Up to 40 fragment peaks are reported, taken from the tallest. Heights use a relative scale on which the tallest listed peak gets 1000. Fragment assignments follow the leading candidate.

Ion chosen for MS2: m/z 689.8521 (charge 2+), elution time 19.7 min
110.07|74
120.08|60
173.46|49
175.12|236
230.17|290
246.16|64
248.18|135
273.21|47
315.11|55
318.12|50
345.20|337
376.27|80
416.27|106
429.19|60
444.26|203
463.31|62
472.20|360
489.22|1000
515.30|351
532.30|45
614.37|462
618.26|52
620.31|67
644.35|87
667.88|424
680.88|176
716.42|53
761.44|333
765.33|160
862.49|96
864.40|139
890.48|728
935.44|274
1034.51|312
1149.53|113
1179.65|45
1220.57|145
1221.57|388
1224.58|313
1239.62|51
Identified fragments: 175.12: y1, 489.22: y4, 618.26: y5, 765.33: y6, 864.40: y7, 935.44: y8, 1034.51: y9, 345.20: b1, 444.26: b2, 515.30: b3, 614.37: b4, 761.44: b5, 890.48: b6, 318.12: y2-NH3, 472.20: y4-NH3, 416.27: a2, 862.49: a6, 315.11: internal PGC(+57.02), 120.08: imm(F), 230.17: whole tag
Candidates, best first:
#1 (+229.16)-DVAVFEPGC(+57.02)R | firm, 99%
Chemical formula: C57[13C]4H96N15[15N]O18S | Calculated mass: 1377.6914 Da | Mass error: -1.3 ppm | Explained intensity: 69% | Bonds covered: 7 of 9 | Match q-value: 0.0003 | Source protein: Isocitrate dehydrogenase [NAD] subunit 1, mitochondrial (CTHT_0055800, G0SC38) | Residues: 308-317

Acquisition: Sample species: Thermochaetoides thermophila. Sample conditions: strain: CGMCC 3.17990; material: mycelium; medium: CCM medium; time: 3 days growth; temperature: 30, 50 and 55 °C mixed in one TMT set; fraction: 12. Proteolysis: trypsin. Peptides were fragmented with HCD and the spectra were recorded on Q Exactive Plus.